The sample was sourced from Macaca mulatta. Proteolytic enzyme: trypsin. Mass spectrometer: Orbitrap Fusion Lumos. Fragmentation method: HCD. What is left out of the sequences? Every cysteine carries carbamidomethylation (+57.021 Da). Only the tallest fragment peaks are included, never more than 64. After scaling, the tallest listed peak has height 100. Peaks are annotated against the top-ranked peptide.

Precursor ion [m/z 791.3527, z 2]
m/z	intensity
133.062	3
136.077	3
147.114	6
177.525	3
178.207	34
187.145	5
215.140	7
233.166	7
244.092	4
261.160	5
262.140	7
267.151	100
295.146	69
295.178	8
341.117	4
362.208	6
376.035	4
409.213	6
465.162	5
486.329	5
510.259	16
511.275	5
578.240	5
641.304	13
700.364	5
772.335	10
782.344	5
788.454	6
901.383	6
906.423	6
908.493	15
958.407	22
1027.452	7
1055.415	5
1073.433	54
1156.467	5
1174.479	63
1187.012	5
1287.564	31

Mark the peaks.
147.11 y1+ | 262.14 y2+ | 409.21 y3+ | 510.26 y4+ | 641.30 y5+ | 772.34 y6+ | 901.38 y7+ | 958.41 y8+ | 1073.43 y9+ | 1174.48 y10+ | 1287.56 y11+ | 295.15 b2+ | 1055.42 b9-NH3+ | 1156.47 b10-NH3+ | 267.15 a2+ | 782.34 p-H2O++ | 187.15 int. LT-CO | 215.14 int. LT | 233.17 int. FL-CO | 261.16 int. FL | 362.21 int. FLT

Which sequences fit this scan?
FFLTN[Deamidated]GEMMTFDK (confident)

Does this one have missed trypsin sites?
No site was missed.